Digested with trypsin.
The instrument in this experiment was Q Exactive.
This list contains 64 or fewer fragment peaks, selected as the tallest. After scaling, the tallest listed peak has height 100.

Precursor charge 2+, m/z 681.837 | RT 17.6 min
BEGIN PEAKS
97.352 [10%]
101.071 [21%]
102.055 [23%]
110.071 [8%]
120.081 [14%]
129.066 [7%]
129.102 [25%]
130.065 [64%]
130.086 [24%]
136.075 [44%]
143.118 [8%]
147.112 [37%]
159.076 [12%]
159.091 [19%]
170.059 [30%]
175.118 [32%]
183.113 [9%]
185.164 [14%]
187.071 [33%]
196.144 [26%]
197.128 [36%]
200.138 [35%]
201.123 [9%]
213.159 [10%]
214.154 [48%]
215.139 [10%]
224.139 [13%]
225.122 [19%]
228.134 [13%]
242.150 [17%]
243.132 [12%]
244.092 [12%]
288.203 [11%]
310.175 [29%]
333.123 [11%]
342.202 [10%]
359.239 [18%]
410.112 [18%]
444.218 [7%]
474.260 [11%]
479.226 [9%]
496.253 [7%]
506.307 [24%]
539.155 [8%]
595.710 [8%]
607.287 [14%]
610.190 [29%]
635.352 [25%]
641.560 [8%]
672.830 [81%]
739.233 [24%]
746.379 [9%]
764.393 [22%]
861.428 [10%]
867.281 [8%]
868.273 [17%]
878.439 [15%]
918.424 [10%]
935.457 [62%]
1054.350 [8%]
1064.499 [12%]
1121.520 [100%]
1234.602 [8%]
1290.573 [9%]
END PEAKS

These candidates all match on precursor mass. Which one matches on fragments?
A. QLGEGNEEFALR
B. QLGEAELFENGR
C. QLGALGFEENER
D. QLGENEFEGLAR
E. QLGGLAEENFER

Best fit: A

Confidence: 0.99
Peak annotations: {"a1": 101.071, "E immonium": 102.055, "F immonium": 120.081, "GE-CO internal": 159.076, "y1": 175.118, "GE internal": 187.071, "a2": 214.154, "b2-H2O": 224.139, "b2-NH3": 225.122, "b2": 242.150, "NE internal": 244.092, "y2": 288.203, "y3": 359.239, "y4": 506.307, "y5": 635.352, "p-H2O^2": 672.830, "y6-H2O": 746.379, "y6": 764.393, "y7": 878.439, "y8-NH3": 918.424, "y8": 935.457, "y9": 1064.499, "y10": 1121.520, "y11": 1234.602}